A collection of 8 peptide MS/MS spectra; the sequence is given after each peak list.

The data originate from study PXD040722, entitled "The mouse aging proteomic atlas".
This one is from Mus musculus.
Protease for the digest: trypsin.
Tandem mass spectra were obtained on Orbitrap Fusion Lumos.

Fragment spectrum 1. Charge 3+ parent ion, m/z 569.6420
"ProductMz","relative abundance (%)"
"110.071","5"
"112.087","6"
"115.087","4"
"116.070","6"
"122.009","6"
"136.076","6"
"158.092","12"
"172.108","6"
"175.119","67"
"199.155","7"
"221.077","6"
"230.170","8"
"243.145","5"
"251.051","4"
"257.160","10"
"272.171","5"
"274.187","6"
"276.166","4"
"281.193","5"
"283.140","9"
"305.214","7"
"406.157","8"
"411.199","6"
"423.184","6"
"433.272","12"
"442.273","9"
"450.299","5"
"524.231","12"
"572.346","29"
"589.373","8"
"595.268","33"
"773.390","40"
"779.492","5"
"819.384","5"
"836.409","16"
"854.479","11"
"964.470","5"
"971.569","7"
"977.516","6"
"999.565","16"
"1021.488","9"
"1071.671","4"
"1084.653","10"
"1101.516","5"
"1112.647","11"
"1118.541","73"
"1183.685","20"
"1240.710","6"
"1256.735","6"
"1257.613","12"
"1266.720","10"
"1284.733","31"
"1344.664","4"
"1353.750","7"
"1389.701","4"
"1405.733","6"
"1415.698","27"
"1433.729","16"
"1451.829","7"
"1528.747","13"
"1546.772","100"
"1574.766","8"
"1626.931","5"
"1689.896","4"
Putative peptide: [+304.2071]-QRPGQQIATC[+45.9877]VR
Match confidence: highly likely
Precursor neutral mass: 1705.904 Da
Marked peaks:
112.087 imm(R-NH3)
158.092 y(1)-NH3
175.119 y(1)
251.051 TC[+45.9877] internal
257.160 y(2)-NH3
274.187 y(2)
283.140 PGQ internal
305.214 tag ion
406.157 y(3)-NH3
411.199 PGQQ internal
423.184 y(3)
433.272 b(1)
524.231 y(4)
572.346 b(2)-NH3
589.373 b(2)
595.268 y(5)
819.384 y(7)-NH3
836.409 y(7)
854.479 b(5)-NH3
964.470 y(8)
971.569 a(6)
999.565 b(6)
1021.488 y(9)
1084.653 a(7)
1101.516 y(10)-NH3
1112.647 b(7)
1118.541 y(10)
1183.685 b(8)
1256.735 a(9)
1257.613 y(11)-NH3
1266.720 b(9)-H2O
1284.733 b(9)
1405.733 a(10)
1433.729 b(10)

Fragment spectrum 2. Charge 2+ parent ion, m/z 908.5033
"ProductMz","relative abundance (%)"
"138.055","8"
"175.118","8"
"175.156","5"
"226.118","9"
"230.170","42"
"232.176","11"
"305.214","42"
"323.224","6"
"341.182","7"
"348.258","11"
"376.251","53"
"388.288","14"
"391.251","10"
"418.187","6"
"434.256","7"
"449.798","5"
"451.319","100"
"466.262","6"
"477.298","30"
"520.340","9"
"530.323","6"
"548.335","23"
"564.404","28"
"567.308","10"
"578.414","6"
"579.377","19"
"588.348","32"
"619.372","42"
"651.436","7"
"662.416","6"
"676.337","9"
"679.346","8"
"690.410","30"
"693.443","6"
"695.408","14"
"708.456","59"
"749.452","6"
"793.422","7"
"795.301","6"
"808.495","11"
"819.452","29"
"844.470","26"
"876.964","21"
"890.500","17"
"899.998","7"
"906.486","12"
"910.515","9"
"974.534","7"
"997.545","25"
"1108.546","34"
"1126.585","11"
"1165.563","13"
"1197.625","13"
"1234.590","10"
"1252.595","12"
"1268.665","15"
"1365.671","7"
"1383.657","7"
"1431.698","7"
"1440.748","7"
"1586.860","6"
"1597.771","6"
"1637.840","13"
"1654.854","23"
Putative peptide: (tmtpro)-ATAAAESSDGSIK(tmtpro)
Match confidence: almost certain
Mass error: +2.7 ppm
Share of listed intensity explained: 61%
Precursor neutral mass: 1814.992 Da
Marked peaks:
305.214 tag ion
348.258 a(1)
376.251 b(1)
451.319 y(1)
477.298 b(2)
520.340 a(3)
530.323 b(3)-H2O
548.335 b(3)
564.404 y(2)
619.372 b(4)
651.436 y(3)
662.416 a(5)
690.410 b(5)
708.456 y(4)
819.452 b(6)
906.486 b(7)
910.515 y(6)
997.545 y(7)
1108.546 b(9)
1126.585 y(8)
1165.563 b(10)
1197.625 y(9)
1234.590 b(11)-H2O
1252.595 b(11)
1268.665 y(10)
1365.671 b(12)
1440.748 y(12)

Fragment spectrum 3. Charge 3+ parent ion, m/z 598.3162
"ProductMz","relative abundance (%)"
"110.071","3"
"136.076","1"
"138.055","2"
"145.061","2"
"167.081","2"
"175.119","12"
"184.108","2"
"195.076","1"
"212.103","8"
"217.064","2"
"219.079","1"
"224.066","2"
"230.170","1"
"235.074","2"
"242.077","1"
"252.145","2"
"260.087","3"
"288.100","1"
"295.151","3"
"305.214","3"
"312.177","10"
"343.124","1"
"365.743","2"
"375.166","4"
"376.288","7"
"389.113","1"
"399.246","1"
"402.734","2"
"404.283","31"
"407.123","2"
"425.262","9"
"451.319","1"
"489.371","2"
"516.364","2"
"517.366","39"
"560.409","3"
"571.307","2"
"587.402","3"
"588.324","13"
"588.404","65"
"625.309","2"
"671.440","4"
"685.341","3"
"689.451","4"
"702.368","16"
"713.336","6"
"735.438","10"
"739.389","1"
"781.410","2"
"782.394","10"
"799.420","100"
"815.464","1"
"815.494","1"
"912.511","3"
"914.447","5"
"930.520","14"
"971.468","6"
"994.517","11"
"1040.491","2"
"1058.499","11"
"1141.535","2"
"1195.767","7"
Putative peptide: (tmtpro)-VLAM(ox)SGDPNYLHR
Match confidence: almost certain
Mass error: +0.3 ppm
Share of listed intensity explained: 90%
Precursor neutral mass: 1791.927 Da
Marked peaks:
110.071 imm(H)
136.076 imm(Y)
145.061 SG internal
175.119 y(1)
184.108 PN-CO internal
212.103 PN internal
217.064 M(ox)S-H2O internal
219.079 AM(ox) internal
235.074 M(ox)S internal
242.077 SGD-H2O internal
260.087 SGD internal
295.151 y(2)-NH3
305.214 tag ion
312.177 y(2)
375.166 PNY internal
376.288 a(1)
404.283 b(1)
407.123 M(ox)SGD internal
425.262 y(3)
489.371 a(2)
517.366 b(2)
560.409 a(3)
588.324 y(4)
588.404 b(3)
625.309 PNYLH internal
671.440 b(4)-CH4SO
685.341 y(5)-NH3
702.368 y(5)
735.438 b(4)
782.394 y(6)-NH3
799.420 y(6)
815.494 b(6)-CH4SO
914.447 y(7)
930.520 b(7)-CH4SO
971.468 y(8)
994.517 b(7)
1040.491 y(9)-H2O
1058.499 y(9)
1141.535 y(10)-CH4SO

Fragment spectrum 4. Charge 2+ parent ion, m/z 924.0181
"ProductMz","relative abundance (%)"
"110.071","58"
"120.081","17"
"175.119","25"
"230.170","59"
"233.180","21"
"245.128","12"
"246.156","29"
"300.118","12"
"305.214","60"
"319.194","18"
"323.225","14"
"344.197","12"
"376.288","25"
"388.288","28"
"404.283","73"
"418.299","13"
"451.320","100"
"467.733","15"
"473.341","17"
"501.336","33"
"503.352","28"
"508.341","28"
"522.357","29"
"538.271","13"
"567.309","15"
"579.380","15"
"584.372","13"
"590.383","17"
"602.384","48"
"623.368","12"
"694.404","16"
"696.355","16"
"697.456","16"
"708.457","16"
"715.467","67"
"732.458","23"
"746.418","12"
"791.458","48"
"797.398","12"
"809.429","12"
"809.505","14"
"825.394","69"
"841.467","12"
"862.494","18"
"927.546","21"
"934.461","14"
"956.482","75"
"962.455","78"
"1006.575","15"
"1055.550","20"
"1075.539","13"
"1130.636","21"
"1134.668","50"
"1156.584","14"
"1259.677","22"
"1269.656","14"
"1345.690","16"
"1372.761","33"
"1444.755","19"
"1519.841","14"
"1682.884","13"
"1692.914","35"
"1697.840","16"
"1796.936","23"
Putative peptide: [+304.2071]-VVSTSLDC[+45.9877]LQK[+304.2071]
Match confidence: highly likely
Precursor neutral mass: 1846.022 Da
Marked peaks:
305.214 tag ion
376.288 a(1)
404.283 b(1)
451.320 y(1)
503.352 b(2)
579.380 y(2)
590.383 b(3)
841.467 y(4)
956.482 y(5)
1006.575 b(7)

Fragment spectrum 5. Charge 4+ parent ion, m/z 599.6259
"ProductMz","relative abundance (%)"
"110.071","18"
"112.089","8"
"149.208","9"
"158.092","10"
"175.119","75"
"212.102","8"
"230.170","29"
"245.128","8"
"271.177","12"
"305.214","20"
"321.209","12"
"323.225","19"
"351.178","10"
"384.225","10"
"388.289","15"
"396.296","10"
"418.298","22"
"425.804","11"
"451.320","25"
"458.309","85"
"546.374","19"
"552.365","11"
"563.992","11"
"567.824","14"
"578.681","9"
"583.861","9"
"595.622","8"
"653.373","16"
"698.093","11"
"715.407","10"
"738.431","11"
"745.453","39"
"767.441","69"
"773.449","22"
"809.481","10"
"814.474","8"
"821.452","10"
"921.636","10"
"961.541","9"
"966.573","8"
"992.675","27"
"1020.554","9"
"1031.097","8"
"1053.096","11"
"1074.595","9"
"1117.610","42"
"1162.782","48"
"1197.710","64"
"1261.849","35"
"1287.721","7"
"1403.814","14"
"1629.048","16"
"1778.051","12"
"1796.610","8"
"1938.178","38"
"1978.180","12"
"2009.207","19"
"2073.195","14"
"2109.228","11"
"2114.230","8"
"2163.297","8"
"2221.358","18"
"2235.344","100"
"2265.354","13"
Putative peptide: (tmtpro)-LK(tmtpro)AAVAVPNRPPDAVLR
Match confidence: almost certain
Mass error: +1.0 ppm
Share of listed intensity explained: 53%
Precursor neutral mass: 2394.474 Da
Marked peaks:
158.092 y(1)-NH3
175.119 y(1)
212.102 PN internal
271.177 y(2)-NH3
305.214 tag ion
384.225 y(7) 2+
418.298 b(1)
425.804 b(2) 2+
458.309 y(4)
546.374 b(5) 2+
567.824 y(10) 2+
767.441 y(7)
773.449 y(15) 2+
921.636 b(3)
992.675 b(4)
1020.554 y(9)-NH3
1117.610 y(10)-NH3
1162.782 b(6)
1261.849 b(7)
1287.721 y(12)-NH3
1403.814 y(13)
1629.048 b(10)
1938.178 b(13)
1978.180 y(16)
2009.207 b(14)
2221.358 b(16)

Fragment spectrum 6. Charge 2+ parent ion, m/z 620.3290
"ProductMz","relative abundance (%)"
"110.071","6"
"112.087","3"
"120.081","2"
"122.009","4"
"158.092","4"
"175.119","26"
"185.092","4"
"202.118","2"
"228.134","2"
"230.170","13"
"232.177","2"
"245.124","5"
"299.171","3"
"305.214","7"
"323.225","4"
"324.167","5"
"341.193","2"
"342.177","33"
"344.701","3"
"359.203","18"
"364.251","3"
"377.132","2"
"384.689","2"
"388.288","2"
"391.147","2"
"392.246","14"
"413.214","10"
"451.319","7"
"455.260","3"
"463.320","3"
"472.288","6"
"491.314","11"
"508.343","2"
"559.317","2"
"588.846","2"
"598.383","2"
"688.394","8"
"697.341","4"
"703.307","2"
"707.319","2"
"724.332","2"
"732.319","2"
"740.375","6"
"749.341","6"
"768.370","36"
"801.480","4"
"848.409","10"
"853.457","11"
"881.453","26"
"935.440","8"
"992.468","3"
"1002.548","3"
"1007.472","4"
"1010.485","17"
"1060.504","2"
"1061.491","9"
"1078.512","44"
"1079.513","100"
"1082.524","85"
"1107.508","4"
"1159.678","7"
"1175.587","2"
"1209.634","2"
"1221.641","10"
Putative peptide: [+304.2071]-SVQC[+45.9877]LPSR
Match confidence: highly likely
Precursor neutral mass: 1238.643 Da
Marked peaks:
112.087 imm(R-NH3)
158.092 y(1)-NH3
175.119 y(1)
228.134 y(4)-NH3 2+
245.124 y(2)-NH3
305.214 tag ion
341.193 y(3)-H2O
342.177 y(3)-NH3
359.203 y(3)
364.251 a(1)
377.132 VQC[+45.9877] internal
391.147 QC[+45.9877]L internal
392.246 b(1)
455.260 y(4)-NH3
463.320 a(2)
472.288 y(4)
491.314 b(2)
732.319 y(6)-NH3
740.375 a(4)
749.341 y(6)
768.370 b(4)
848.409 y(7)
853.457 a(5)
881.453 b(5)

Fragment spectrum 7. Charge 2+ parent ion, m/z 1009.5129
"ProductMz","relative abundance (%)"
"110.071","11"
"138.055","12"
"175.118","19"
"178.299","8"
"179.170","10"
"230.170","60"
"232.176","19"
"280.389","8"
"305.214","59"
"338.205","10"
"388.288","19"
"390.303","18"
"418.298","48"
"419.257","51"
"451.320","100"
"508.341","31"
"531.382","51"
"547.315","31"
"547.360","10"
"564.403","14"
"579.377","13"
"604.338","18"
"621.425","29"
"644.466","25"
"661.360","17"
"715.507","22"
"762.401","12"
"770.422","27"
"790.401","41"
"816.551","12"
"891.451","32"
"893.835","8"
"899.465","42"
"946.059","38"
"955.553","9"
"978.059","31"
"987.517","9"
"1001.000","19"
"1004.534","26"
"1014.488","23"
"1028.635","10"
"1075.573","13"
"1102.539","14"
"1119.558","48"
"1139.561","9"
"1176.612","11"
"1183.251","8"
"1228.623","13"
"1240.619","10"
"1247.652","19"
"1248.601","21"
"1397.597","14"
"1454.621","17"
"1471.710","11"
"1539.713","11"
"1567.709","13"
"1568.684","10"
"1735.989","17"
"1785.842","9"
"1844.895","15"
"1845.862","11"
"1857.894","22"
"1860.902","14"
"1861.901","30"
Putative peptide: [+304.2071]-NQGGETLDEC[+45.9877]GLK[+304.2071]
Match confidence: highly likely
Precursor neutral mass: 2017.011 Da
Marked peaks:
305.214 tag ion
419.257 b(1)
451.320 y(1)
547.315 b(2)
564.403 y(2)
604.338 b(3)
621.425 y(3)
661.360 b(4)
762.401 a(5)
770.422 y(4)
790.401 b(5)
891.451 b(6)
899.465 y(5)
1001.000 parent-NH3 2+
1004.534 b(7)
1014.488 y(6)
1102.539 b(8)-NH3
1119.558 b(8)
1228.623 y(8)
1248.601 b(9)
1397.597 b(10)
1454.621 b(11)
1471.710 y(11)
1539.713 a(12)
1567.709 b(12)

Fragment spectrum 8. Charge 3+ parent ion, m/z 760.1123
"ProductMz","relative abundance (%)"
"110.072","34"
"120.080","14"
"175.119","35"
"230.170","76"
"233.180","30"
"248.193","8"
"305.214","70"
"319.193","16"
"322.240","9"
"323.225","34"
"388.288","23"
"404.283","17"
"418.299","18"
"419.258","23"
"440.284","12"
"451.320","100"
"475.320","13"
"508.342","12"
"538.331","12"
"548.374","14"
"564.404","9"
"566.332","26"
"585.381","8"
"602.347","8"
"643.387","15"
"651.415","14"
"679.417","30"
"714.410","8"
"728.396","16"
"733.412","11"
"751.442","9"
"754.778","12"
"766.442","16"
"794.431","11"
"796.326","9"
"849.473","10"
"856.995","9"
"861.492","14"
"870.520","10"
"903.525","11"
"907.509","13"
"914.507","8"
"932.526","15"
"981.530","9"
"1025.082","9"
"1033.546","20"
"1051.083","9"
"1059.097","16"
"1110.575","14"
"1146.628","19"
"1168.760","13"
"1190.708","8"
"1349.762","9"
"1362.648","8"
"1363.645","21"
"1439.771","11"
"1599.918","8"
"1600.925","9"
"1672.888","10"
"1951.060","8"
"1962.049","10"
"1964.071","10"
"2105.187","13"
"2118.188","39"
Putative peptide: (tmtpro)-NFLSTNEGK(tmtpro)LDK(tmtpro)
Match confidence: almost certain
Mass error: +0.0 ppm
Share of listed intensity explained: 33%
Precursor neutral mass: 2277.315 Da
Marked peaks:
120.080 imm(F)
305.214 tag ion
419.258 b(1)
451.320 y(1)
538.331 a(2)
566.332 b(2)
651.415 a(3)
679.417 b(3)
733.412 NEGK(tmtpro) internal
766.442 b(4)
849.473 b(5)-H2O
856.995 b(10) 2+
914.507 b(11) 2+
981.530 b(6)
1110.575 b(7)
1168.760 y(5)